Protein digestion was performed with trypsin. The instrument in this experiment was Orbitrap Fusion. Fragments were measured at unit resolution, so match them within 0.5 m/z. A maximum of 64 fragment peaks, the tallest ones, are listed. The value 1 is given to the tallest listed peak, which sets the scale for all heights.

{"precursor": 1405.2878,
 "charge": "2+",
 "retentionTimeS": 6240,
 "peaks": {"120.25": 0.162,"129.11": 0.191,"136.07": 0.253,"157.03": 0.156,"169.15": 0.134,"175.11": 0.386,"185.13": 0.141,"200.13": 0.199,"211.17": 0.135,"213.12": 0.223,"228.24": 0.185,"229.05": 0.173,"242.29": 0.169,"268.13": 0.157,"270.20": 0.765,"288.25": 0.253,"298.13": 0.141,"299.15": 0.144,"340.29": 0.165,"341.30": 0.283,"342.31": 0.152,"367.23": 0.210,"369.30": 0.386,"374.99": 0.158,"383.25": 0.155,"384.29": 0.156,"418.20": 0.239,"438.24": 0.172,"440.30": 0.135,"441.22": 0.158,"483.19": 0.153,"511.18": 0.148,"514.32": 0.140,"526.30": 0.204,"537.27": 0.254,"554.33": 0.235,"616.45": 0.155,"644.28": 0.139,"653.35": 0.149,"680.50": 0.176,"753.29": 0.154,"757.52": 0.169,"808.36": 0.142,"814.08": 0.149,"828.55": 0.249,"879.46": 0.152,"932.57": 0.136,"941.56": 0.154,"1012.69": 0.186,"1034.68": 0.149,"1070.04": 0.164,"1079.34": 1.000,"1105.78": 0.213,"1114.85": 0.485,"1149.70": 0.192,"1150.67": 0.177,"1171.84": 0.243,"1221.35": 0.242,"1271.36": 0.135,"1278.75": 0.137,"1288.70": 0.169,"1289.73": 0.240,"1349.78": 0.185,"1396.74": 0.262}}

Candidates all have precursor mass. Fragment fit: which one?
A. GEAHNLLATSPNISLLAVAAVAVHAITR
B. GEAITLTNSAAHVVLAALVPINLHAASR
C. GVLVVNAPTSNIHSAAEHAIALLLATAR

C

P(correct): 0.99
Peak labels:
ion	m/z
y1	175.11
y4	418.20
y6	644.28
y7	757.52
y8	828.55
y9	941.56
y10	1012.69
y11	1149.70
y12	1278.75
y13	1349.78
y21++	1079.34
y22++	1114.85
y23++	1171.84
y24++	1221.35
b2	157.03
b3	270.20
b4	369.30
b7	653.35
y2-H2O	228.24
y5-NH3	514.32
a2	129.11
a3	242.29
a4	341.30
a5	440.30
a6	554.33